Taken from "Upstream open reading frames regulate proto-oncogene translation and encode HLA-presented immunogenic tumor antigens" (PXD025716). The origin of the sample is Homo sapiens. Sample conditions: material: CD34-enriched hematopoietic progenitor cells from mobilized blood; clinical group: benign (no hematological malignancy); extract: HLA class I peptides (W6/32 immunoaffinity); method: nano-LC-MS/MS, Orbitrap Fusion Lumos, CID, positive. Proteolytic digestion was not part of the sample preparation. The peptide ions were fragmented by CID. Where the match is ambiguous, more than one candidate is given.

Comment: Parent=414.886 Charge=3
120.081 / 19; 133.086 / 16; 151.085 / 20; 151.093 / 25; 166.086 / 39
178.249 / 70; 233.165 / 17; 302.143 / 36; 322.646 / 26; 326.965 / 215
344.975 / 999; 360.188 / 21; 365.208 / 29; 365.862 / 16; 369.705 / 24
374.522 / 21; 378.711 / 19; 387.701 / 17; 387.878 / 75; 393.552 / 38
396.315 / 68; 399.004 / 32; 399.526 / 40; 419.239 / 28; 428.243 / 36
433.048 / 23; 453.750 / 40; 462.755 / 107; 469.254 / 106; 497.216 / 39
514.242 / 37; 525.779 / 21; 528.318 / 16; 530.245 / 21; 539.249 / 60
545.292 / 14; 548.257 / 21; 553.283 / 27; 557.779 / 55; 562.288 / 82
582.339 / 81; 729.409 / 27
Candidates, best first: {"KTM[+15.9949]HFLFRF": "secure"}
Modified residues: oxidation on M3
Formula: C60H87N15O12S
Calculated mass: 1241.6379 Da
Cleavages seen: 5 of 8
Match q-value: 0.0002
Observed mass: 1241.636 Da
Stretches of unproven order: T2-H4, F7-R8
Peak annotations:
120.081 / 19 imm F; 133.086 / 16 ?; 151.085 / 20 ?; 151.093 / 25 ?; 166.086 / 39 y1
178.249 / 70 ?; 233.165 / 17 ?; 302.143 / 36 ?; 322.646 / 26 b5-NH3++; 326.965 / 215 ?
344.975 / 999 ?; 360.188 / 21 ?; 365.208 / 29 y5++; 365.862 / 16 ?; 369.705 / 24 ?
374.522 / 21 ?; 378.711 / 19 ?; 387.701 / 17 b6++; 387.878 / 75 ?; 393.552 / 38 p-CH4SO+++
396.315 / 68 ?; 399.004 / 32 ?; 399.526 / 40 ?; 419.239 / 28 ?; 428.243 / 36 ?
433.048 / 23 ?; 453.750 / 40 ?; 462.755 / 107 ?; 469.254 / 106 y3; 497.216 / 39 b4-NH3
514.242 / 37 b4; 525.779 / 21 y8-CH4SO++; 528.318 / 16 ?; 530.245 / 21 ?; 539.249 / 60 ?
545.292 / 14 ?; 548.257 / 21 ?; 553.283 / 27 ?; 557.779 / 55 y8++; 562.288 / 82 ?
582.339 / 81 y4; 729.409 / 27 y5